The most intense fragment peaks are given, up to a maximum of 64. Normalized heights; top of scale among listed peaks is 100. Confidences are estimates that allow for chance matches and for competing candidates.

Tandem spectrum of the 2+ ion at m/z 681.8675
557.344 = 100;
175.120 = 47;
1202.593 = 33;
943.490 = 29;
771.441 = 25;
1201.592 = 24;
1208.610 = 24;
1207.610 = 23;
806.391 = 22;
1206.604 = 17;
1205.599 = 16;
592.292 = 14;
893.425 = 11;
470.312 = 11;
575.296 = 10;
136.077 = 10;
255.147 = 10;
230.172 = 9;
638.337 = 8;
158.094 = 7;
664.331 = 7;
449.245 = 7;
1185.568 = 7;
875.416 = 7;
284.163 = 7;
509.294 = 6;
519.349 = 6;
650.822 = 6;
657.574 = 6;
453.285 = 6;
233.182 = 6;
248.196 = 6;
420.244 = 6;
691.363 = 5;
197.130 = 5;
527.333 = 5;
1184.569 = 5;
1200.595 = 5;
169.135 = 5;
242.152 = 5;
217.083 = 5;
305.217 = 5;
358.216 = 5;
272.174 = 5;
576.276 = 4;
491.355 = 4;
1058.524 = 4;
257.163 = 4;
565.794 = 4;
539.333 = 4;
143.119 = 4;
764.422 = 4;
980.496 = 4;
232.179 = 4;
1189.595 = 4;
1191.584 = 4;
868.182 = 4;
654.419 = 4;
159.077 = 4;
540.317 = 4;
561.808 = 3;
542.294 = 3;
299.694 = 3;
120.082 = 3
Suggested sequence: [TMTpro]-DGDVDSPVVR (confident)
Modifications: a TMTpro tag on the N-terminus | Formula: C51[13C]7H96N14[15N]2O21 | Mass error: +6.8 ppm | Intensity explained: 49% | Bond coverage: 6 of 9 | Source protein: Voltage-dependent L-type calcium channel subunit alpha-1D (Cacna1d, Q99246)
Matched peaks: {"158.09": "y1-17", "169.14": "internal PV-28", "175.12": "y1", "197.13": "internal PV", "257.16": "y2-17", "284.16": "internal SPV", "305.22": "cleaved tag", "420.24": "b1", "453.29": "y4-17", "470.31": "y4", "539.33": "y5-18", "540.32": "y5-17", "557.34": "y5", "592.29": "b3", "691.36": "b4", "771.44": "y7", "806.39": "b5", "875.42": "b6-18", "893.43": "b6", "943.49": "y9"}

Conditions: The specimen is from Mus musculus. Conditions of this sample: run type: fraction series; material: hippocampus; fraction: 13. The protease used was trypsin. Fragmentation was carried out by HCD, with Orbitrap Exploris 480 as the instrument.